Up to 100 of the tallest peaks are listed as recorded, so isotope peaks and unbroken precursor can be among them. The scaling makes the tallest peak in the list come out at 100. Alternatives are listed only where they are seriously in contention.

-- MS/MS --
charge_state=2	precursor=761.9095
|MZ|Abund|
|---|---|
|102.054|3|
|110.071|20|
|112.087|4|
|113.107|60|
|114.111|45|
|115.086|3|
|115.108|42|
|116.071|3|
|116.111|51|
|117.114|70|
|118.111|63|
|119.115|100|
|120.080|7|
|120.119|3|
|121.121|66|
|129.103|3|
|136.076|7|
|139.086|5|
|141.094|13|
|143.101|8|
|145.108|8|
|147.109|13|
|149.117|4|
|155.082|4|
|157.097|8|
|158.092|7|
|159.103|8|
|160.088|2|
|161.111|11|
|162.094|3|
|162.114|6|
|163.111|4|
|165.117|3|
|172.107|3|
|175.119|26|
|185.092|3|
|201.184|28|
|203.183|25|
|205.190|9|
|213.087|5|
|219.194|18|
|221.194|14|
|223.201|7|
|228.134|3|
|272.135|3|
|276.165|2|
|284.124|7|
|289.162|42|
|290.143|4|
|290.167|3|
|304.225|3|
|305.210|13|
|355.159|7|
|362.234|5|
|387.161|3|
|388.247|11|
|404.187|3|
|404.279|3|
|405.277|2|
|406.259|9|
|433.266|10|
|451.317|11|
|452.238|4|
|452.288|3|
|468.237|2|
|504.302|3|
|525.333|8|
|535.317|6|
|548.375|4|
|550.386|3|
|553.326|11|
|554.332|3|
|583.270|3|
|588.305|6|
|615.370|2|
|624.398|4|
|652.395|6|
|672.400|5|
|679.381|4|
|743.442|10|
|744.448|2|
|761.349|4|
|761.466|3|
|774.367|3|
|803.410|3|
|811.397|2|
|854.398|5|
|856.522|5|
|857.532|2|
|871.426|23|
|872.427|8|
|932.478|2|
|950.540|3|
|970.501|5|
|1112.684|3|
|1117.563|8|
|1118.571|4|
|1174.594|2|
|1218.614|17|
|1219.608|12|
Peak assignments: 175.119 (y1 +R), 289.162 (y3 +GG), 404.187 (y4 +D), 588.305 (y6 +AL), 774.367 (y8 +GE), 871.426 (y9 +P), 970.501 (y10 +V), 1117.563 (y11 +F), 406.259 (b1 +[iTRAQ8plex]-T), 553.326 (b2 +F), 652.395 (b3 +V), 158.092 (y1-NH3), 272.135 (y3-NH3), 387.161 (y4-NH3), 854.398 (y9-NH3), 535.317 (b2-H2O), 525.333 (a2), 624.398 (a3), 284.124 (internal-PGE), 355.159 (internal-PGEA), 583.270 (internal-PGEALD), 102.054 (Imm-E), 112.087 (Imm-R-NH3), 305.210 (tag ion), 113.107 (reporter ion), 114.111 (reporter ion), 115.108 (reporter ion), 116.111 (reporter ion), 117.114 (reporter ion), 118.111 (reporter ion), 119.115 (reporter ion), 120.119 (reporter ion), 121.121 (reporter ion), 290.167 (y3 isotope), 554.332 (b2 isotope), 872.427 (y9 isotope), 1118.571 (y11 isotope)
Match: [iTRAQ8plex]-TFVPGEALDGGR [confident, 99%]
Mods: an iTRAQ 8-plex tag on the N-terminus; Molecular formula: C60[13C]7H107N18[15N]O21; Mass error: -3.3 ppm; Matched intensity: 64%; Cleavages seen: 8 of 11; From protein: Uncharacterized protein (PHATRDRAFT_12161, B7FYB8); Order taken from the database: G5-E6, A7-L8

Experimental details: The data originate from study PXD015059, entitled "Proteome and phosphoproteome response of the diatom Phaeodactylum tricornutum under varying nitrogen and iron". This one is from Phaeodactylum tricornutum. Recorded for this sample: material: cells. The sample was digested using trypsin. Recorded on LTQ Orbitrap Velos.